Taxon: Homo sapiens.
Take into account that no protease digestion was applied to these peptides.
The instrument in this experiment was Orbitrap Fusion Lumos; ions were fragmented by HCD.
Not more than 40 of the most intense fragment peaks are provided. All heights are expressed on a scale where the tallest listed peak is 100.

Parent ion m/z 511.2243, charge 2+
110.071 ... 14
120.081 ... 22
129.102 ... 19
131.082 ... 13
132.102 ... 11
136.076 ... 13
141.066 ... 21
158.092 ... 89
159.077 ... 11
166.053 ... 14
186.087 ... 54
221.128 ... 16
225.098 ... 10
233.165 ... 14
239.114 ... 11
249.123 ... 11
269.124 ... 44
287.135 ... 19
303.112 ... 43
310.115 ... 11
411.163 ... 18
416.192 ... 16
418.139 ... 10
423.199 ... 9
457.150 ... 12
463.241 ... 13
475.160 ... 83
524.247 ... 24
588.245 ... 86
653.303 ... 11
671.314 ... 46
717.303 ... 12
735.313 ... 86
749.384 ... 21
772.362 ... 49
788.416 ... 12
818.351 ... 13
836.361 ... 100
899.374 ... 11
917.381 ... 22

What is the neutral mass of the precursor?
M = (m/z − 1.00728) × 2 = 1020.434 Da.

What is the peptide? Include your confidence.
NATFIGDHM(ox) (firm)

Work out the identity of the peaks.
y1 166.053
y2 303.112
y3 418.139
y4 475.160
y5 588.245
y6 735.313
y7 836.361
b2 186.087
b3 287.135
y2-CH4SO 239.114
y4-CH4SO 411.163
y4-H2O 457.150
y5-CH4SO 524.247
y6-CH4SO 671.314
y6-H2O 717.303
y7-CH4SO 772.362
y7-H2O 818.351
b3-H2O 269.124
b4-H2O 416.192
a2 158.092
int(TF-CO) 221.128
int(TF) 249.123
int(GDH) 310.115
int(IGDH) 423.199
immonium H 110.071
immonium F 120.081